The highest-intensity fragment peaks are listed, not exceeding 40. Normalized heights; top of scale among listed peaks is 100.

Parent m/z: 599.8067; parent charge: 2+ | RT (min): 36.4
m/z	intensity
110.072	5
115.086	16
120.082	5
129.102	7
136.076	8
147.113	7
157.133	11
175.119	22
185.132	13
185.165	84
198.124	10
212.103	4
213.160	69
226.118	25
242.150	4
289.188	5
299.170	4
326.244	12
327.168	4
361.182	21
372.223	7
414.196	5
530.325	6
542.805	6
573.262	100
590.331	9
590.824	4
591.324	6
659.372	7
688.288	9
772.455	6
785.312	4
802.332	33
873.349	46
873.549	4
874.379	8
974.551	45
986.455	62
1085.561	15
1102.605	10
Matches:
  IVLANDPDADR, probability 0.99
Modifications: none; Elemental formula: C50H83N15O19; Calculated mass: 1197.5990 Da; Error: -0.1 ppm; Explained intensity: 58%; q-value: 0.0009; From protein: Phosphopentomutase (PGM2, Q96G03); Neutral mass: 1197.599 Da
Annotated peaks:
110.072	5	unassigned
115.086	16	unassigned
120.082	5	unassigned
129.102	7	unassigned
136.076	8	unassigned
147.113	7	unassigned
157.133	11	unassigned
175.119	22	y1
185.132	13	unassigned
185.165	84	a2
198.124	10	unassigned
212.103	4	unassigned
213.160	69	b2
226.118	25	unassigned
242.150	4	unassigned
289.188	5	unassigned
299.170	4	internal LAN
326.244	12	b3
327.168	4	unassigned
361.182	21	y3
372.223	7	unassigned
414.196	5	internal LAND
530.325	6	unassigned
542.805	6	unassigned
573.262	100	y5
590.331	9	unassigned
590.824	4	unassigned
591.324	6	unassigned
659.372	7	unassigned
688.288	9	y6
772.455	6	unassigned
785.312	4	y7-NH3
802.332	33	y7
873.349	46	unassigned
873.549	4	unassigned
874.379	8	unassigned
974.551	45	unassigned
986.455	62	y9
1085.561	15	unassigned
1102.605	10	unassigned

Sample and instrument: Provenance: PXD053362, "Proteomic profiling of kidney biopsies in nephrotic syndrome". The sample was sourced from Homo sapiens. Conditions of this sample: material: laser-microdissected kidney biopsy tissue (FFPE); clinical group: idiopathic nephrotic syndrome. Digest: trypsin. Data were collected with HCD fragmentation on Orbitrap Exploris 480.